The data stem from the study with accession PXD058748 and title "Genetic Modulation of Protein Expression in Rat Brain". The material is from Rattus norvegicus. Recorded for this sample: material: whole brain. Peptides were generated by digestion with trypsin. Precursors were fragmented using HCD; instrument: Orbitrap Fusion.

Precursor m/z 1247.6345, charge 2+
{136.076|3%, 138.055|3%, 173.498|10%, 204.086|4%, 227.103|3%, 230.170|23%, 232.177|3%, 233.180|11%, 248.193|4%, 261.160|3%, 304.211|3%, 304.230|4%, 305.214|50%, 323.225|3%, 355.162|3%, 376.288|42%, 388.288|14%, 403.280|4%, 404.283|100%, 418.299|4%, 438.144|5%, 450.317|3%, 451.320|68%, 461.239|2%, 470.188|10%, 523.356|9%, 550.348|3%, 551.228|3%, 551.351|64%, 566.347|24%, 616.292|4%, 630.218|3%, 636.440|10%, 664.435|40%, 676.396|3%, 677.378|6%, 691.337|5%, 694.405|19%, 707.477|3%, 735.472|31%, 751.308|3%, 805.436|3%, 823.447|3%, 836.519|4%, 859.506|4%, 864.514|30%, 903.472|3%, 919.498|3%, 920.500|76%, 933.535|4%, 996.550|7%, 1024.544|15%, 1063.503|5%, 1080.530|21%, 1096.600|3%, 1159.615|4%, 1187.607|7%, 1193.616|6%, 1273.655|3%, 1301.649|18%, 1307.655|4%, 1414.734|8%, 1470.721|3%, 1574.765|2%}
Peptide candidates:
1. (tmtpro)-VFLAEC(cam)YNLC(cam)PEQDK(tmtpro) (99%)
Modifications: a TMTpro tag on the N-terminus, carbamidomethylation on C6, carbamidomethylation on C10 and a TMTpro tag on K15
Matched intensity: 85%
Backbone bonds with an ion: 14 of 14
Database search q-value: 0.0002
Neutral mass: 2493.254 Da
Interpreted peaks:
136.08: immonium Y
227.10: internal PE
261.16: internal FL
305.21: cleaved tag
355.16: internal PEQ
376.29: a1
404.28: b1
438.14: internal C(cam)YN
451.32: y1
461.24: internal FLAE
470.19: internal PEQD
523.36: a2
551.23: internal C(cam)YNL
551.35: b2
566.35: y2
636.44: a3
664.44: b3
676.40: y3-H2O
677.38: y3-NH3
694.41: y3
707.48: a4
735.47: b4
805.44: y4-H2O
823.45: y4
836.52: a5
864.51: b5
903.47: y5-NH3
920.50: y5
996.55: a6
1024.54: b6
1063.50: y6-NH3
1080.53: y6
1159.62: a7
1187.61: b7
1193.62: y7
1273.66: a8
1301.65: b8
1307.66: y8
1414.73: b9
1470.72: y9
1574.77: b10